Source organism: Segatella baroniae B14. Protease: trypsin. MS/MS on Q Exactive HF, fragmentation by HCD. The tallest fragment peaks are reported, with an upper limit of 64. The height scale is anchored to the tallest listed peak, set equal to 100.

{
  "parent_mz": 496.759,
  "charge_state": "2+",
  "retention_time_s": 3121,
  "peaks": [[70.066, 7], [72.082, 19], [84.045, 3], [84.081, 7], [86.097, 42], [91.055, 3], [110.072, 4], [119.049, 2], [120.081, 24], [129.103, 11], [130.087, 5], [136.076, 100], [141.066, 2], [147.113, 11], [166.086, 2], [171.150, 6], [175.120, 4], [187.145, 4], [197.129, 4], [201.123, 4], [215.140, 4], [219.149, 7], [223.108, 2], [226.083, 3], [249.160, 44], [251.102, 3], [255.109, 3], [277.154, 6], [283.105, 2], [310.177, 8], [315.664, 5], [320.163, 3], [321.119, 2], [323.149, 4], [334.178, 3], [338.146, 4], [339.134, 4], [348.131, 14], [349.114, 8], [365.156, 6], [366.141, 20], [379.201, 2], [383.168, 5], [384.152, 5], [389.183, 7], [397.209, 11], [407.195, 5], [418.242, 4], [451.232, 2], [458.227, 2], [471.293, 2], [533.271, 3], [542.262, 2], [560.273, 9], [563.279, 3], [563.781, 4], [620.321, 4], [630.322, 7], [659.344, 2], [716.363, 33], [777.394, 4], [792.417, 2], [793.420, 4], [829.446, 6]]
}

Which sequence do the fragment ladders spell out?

Given a precursor m/z of 496.759 and a charge of 2+, the neutral mass equals 991.503 Da.

y ladder from the C-terminus, baseline water + proton = 19.018:
y1 147.113: +128.095 = K
y2 310.177: +163.064 = Y
y3 397.209: +87.032 = S
y4 560.273: +163.064 = Y
y5 659.344: +99.071 = V
y6 716.363: +57.019 = G
y7 829.446: +113.083 = L/I
From the last y ion up to MH+: 163.06 = Y

b series, reading in from the N-terminus, initial value a proton (1.007):
b2 277.154: +276.147 = possibly L/I + Y
b3 334.178: +57.024 = G

For the matched peptide, YLGVYSYK, the calculated mass is 991.501 Da. The masses do not tell L from I, so that choice is not read from the ladders.

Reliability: 0.99
Identified fragments:
m/z 147.113: y1
m/z 310.177: y2
m/z 397.209: y3
m/z 560.273: y4
m/z 659.344: y5
m/z 716.363: y6
m/z 829.446: y7
m/z 277.154: b2
m/z 334.178: b3
m/z 129.103: y1-H2O
m/z 130.087: y1-NH3
m/z 379.201: y3-H2O
m/z 542.262: y4-H2O
m/z 249.160: a2
m/z 223.108: internal YS-CO
m/z 251.102: internal YS
m/z 320.163: internal GVY
m/z 407.195: internal GVYS
m/z 72.082: Imm-V
m/z 84.081: Imm-K-NH3
m/z 86.097: Imm-L/I
m/z 136.076: Imm-Y
Probably co-isolated: ITFPDGSVR [z=2] - y1 175.120, b2 215.140, y4 418.242, y5 533.271, y6 630.322, y7 777.394